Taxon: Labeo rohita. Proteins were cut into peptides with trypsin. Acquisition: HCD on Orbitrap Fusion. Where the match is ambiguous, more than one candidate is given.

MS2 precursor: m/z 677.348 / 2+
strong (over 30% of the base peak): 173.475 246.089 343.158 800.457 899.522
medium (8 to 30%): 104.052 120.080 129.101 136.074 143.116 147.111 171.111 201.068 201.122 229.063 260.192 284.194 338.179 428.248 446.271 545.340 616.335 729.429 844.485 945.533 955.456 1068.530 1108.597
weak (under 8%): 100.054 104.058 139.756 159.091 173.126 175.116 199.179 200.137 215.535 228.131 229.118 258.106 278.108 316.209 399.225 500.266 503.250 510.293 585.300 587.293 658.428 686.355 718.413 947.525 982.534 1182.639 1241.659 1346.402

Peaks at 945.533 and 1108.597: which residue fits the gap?
The residue mass of tyrosine (Y) is 163.063, which matches the gap of 163.064.

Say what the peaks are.
147.111: y1
260.192: y2
446.271: y3
545.340: y4
658.428: y5
844.485: y7
945.533: y8
1108.597: y9
246.089: b2
129.101: y1-H2O
229.063: b2-NH3
284.194: int AIV
104.052: immonium M
136.074: immonium Y
159.091: immonium W

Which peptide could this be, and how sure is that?
MNYTDAIVWLK
Est. probability: 99%
Runners-up: nothing close
Looks chimeric with: LDNLVAILDVNR, 2+, precursor 677.89. Ions: y1 175.116, b2 229.118, b3 343.158, y4 503.250, y5 616.335, y7 800.457, y8 899.522